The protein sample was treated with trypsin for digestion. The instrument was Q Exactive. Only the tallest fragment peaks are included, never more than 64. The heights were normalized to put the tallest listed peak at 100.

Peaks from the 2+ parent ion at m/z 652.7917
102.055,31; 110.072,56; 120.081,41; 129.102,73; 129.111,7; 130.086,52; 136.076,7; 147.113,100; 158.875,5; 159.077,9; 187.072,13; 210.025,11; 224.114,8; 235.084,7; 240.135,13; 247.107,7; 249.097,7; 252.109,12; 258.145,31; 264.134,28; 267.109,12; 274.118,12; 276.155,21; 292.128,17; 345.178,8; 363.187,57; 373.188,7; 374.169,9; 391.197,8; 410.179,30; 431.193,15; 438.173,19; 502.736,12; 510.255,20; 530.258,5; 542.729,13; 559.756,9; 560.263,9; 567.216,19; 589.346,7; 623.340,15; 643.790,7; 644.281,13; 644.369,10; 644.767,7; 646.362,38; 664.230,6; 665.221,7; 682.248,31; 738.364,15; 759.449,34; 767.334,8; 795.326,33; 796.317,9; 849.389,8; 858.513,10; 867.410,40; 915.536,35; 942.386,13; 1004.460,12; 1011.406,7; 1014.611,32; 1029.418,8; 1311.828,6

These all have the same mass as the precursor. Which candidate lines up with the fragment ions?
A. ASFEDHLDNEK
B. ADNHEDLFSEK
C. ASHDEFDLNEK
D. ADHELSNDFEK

Answer: B

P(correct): 99%
Assigned peaks: 147.113 (y1), 276.155 (y2), 363.187 (y3), 510.255 (y4), 623.340 (y5), 738.364 (y6), 867.410 (y7), 1004.460 (y8), 502.736 (y8^2+), 559.756 (y9^2+), 187.072 (b2), 438.173 (b4), 567.216 (b5), 682.248 (b6), 795.326 (b7), 942.386 (b8), 1029.418 (b9), 129.102 (y1-H2O), 130.086 (y1-NH3), 258.145 (y2-H2O), 345.178 (y3-H2O), 664.230 (b6-H2O), 665.221 (b6-NH3), 159.077 (a2), 410.179 (a4), 767.334 (a7), 643.790 (precursor-H2O^2+), 644.281 (precursor-NH3^2+), 224.114 (internal NH-CO), 249.097 (internal HE-H2O), 252.109 (internal NH), 267.109 (internal HE), 102.055 (immonium E), 110.072 (immonium H), 120.081 (immonium F), 560.263 (y9^2+ M+1)
Apparently also in the isolation window: QYVGVLGTAGKGR [z=2] - 292.128 (b2), 391.197 (b3), 589.346 (y6), 646.362 (y7), 759.449 (y8), 858.513 (y9), 915.536 (y10), 1014.611 (y11)